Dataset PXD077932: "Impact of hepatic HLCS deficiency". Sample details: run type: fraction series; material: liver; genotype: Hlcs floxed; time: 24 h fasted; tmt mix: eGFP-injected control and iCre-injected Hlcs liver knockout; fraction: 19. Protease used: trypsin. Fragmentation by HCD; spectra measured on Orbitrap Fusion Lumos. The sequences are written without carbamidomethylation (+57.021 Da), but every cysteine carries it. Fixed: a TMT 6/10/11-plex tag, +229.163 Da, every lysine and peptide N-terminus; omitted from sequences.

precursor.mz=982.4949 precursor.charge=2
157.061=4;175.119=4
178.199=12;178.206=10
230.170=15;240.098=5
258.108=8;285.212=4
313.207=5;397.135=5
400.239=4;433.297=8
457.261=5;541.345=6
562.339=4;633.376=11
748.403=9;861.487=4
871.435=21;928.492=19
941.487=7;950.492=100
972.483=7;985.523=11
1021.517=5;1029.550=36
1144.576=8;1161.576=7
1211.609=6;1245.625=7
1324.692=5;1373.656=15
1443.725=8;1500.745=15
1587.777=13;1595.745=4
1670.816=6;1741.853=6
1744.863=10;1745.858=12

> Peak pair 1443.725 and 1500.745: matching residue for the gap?
Delta = 57.020; match: glycine (G) (residue mass 57.021).

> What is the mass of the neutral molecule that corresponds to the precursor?
1962.975 Da, the result of (m/z minus 1.00728) times 2.

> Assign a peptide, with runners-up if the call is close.
1) M[Oxidation]SGPTTDTPAAIQICR [0.99]

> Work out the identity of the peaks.
175.119	y1+
230.170	whole tag
400.239	b2-CH4SO+
457.261	b3-CH4SO+
871.435	b7-CH4SO+
950.492	p-CH4SO++
972.483	b8-CH4SO+
1029.550	y9+
1144.576	y10+
1211.609	b11-CH4SO+
1245.625	y11+
1324.692	b12-CH4SO+
1443.725	y13+
1500.745	y14+
1587.777	y15+